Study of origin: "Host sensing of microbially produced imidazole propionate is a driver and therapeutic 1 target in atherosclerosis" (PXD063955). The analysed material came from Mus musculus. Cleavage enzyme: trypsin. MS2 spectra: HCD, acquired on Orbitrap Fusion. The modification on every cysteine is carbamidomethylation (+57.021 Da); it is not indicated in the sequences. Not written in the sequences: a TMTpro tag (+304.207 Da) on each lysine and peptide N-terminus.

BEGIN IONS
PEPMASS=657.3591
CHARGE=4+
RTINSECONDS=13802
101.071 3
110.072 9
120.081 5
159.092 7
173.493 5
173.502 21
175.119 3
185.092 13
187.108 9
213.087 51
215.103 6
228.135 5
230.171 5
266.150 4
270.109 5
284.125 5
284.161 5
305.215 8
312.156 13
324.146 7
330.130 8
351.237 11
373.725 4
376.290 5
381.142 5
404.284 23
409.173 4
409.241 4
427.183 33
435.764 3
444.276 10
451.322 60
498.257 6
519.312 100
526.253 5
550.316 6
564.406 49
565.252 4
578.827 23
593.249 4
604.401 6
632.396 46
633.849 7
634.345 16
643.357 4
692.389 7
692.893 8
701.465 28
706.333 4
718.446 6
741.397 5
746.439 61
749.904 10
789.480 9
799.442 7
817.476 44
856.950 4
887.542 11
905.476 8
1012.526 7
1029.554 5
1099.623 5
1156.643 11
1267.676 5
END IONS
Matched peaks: y1 (451.322) | y2 (564.406) | y3 (701.465) | y3²⁺ (351.237) | y4 (887.542) | y4²⁺ (444.276) | y6 (1099.623) | y6²⁺ (550.316) | y7 (1156.643) | y7²⁺ (578.827) | y9²⁺ (692.389) | y10²⁺ (749.904) | y11²⁺ (799.442) | y12²⁺ (856.950) | y13²⁺ (905.476) | b1 (404.284) | b2 (519.312) | b3 (632.396) | b4 (746.439) | b5 (817.476) | b7 (1029.554) | y4-NH3²⁺ (435.764) | y8-NH3 (1267.676) | y8-H2O²⁺ (633.849) | y8-NH3²⁺ (634.345) | y10-NH3²⁺ (741.397) | b7-NH3 (1012.526) | a1 (376.290) | a3 (604.401) | a4 (718.446) | a5 (789.480) | int(PD-CO) (185.092) | int(DV-CO) (187.108) | int(PD) (213.087) | int(DV) (215.103) | int(IN) (228.135) | int(GPD) (270.109) | int(APD) (284.125) | int(PDV) (312.156) | int(WH) (324.146) | int(DVD) (330.130) | int(PDVD) (427.183) | int(PDVDV) (526.253) | Q immonium (101.071) | H immonium (110.072) | W immonium (159.092) | tag ion (305.215) | y9²⁺ iso1 (692.893)
Best match: VDINAPDVDVQGPDWHLK
Match probability: 99%
Other candidates: -
Precursor error: +0.9 ppm | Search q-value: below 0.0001 | Protein: AHNAK nucleoprotein (Ahnak, E9Q616) | Taxon: Mus musculus | Neutral mass: 2625.407 Da | Residues the ladder does not order: V10-Q11, P13-D14